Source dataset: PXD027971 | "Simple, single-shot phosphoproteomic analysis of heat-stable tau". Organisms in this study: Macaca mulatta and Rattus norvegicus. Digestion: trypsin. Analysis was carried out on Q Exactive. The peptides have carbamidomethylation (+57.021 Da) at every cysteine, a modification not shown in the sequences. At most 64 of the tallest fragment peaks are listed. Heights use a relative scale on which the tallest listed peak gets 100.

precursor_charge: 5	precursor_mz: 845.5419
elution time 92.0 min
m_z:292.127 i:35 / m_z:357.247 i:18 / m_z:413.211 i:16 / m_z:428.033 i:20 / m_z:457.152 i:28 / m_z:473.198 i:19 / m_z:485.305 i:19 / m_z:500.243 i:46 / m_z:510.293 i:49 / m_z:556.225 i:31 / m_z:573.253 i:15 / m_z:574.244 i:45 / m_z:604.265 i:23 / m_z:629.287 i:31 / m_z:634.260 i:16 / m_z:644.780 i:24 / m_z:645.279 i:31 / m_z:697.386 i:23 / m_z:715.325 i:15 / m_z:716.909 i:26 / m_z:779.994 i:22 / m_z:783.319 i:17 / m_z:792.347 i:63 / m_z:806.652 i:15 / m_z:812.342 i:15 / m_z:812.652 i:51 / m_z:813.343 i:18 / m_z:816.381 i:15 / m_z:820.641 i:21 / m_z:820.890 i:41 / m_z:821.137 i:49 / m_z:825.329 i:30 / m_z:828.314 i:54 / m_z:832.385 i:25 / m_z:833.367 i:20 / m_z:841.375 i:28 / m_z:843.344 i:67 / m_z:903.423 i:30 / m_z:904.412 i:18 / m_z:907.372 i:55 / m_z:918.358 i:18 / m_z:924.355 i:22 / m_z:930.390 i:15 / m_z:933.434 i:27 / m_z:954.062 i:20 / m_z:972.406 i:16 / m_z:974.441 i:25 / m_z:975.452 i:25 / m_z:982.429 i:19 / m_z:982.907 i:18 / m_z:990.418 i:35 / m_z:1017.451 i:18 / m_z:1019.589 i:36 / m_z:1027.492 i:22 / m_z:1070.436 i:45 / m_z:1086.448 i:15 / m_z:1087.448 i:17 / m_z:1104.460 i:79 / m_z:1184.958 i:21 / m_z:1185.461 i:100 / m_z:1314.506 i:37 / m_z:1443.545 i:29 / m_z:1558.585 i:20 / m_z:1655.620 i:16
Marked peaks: y3 at 413.211; y4 at 500.243; y5 at 629.287; y6 at 792.347; y7 at 907.372; y8 at 1070.436; y9 at 1185.461; y10 at 1314.506; y11 at 1443.545; y12 at 1558.585; y13 at 1655.620; y13 2+ at 828.314; b5 at 473.198; b6 at 574.244; b9 at 843.344; b10 at 990.418; b11 at 1104.460; b12 2+ at 634.260; y20-H3PO4 2+ at 1184.958; b6-H2O at 556.225; b9-H2O at 825.329; b10-H2O at 972.406; b11-H2O at 1086.448; YQ internal at 292.127; b11-H2O M+1 at 1087.448
Top candidate: DN(deam)GGKTPGDFNYAYQKPES(ph)TTESPDEEDYDYESHEK (confidence 90%)
Modifications: deamidation on N2 and phosphorylation on S19 | Formula: C177H248N43O76P | Precursor mass error: +3.1 ppm | Intensity explained: 50% | Protein match: Microtubule-associated protein 1B (Map1b, P15205) | Protein positions: 1852-1887 | Observed mass: 4222.673 Da